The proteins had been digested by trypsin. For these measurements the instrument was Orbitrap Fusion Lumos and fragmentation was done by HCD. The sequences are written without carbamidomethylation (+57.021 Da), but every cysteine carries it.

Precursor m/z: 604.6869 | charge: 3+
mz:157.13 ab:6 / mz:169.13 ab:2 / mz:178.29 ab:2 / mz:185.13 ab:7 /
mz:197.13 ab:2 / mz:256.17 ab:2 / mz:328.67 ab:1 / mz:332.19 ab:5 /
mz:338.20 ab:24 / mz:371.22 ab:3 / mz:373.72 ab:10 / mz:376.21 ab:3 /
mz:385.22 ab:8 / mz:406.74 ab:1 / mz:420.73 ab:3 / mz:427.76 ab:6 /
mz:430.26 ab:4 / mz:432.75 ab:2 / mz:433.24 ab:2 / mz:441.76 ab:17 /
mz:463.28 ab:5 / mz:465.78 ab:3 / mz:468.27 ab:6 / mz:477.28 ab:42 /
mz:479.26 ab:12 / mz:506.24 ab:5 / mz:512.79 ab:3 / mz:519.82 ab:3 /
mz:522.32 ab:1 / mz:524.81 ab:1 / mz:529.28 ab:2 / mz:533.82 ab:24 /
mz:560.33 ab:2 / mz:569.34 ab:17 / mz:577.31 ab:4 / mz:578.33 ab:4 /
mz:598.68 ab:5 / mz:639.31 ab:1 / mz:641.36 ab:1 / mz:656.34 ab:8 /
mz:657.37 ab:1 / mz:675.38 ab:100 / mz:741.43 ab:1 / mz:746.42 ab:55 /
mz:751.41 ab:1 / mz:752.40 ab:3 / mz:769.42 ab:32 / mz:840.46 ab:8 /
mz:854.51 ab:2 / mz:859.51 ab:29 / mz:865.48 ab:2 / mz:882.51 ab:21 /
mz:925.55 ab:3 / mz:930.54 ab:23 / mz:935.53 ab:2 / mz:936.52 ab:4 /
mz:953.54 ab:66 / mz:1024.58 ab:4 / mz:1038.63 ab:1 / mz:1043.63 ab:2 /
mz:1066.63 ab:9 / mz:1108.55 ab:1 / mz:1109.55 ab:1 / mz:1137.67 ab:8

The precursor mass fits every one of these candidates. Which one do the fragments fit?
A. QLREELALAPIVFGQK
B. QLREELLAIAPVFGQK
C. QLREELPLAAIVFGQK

B, which is QLREELLAIAPVFGQK.

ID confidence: very strong, 99%
Ions assigned: internal LA-CO = 157.13; internal PV-CO = 169.13; internal LA = 185.13; internal PV = 197.13; internal AIA = 256.17; b(5)^2 = 328.67; y(3) = 332.19; y(6)^2 = 338.20; y(7)^2 = 373.72; b(6)-H2O^2 = 376.21; b(6)^2 = 385.22; y(8)^2 = 430.26; b(7)-H2O^2 = 432.75; b(7)-NH3^2 = 433.24; b(7)^2 = 441.76; y(9)^2 = 465.78; b(8)-H2O^2 = 468.27; b(8)^2 = 477.28; y(4) = 479.26; y(10)^2 = 522.32; b(9)-H2O^2 = 524.81; internal PVFGQ = 529.28; b(9)^2 = 533.82; b(10)-H2O^2 = 560.33; b(10)^2 = 569.34; y(5) = 578.33; parent-H2O^3 = 598.68; b(5)-NH3 = 639.31; b(5) = 656.34; y(6) = 675.38; a(6) = 741.43; y(7) = 746.42; b(6)-H2O = 751.41; b(6)-NH3 = 752.40; b(6) = 769.42; a(7) = 854.51; y(8) = 859.51; b(7)-NH3 = 865.48; b(7) = 882.51; a(8) = 925.55; y(9) = 930.54; b(8)-H2O = 935.53; b(8)-NH3 = 936.52; b(8) = 953.54; a(9) = 1038.63; y(10) = 1043.63; b(9) = 1066.63; b(10) = 1137.67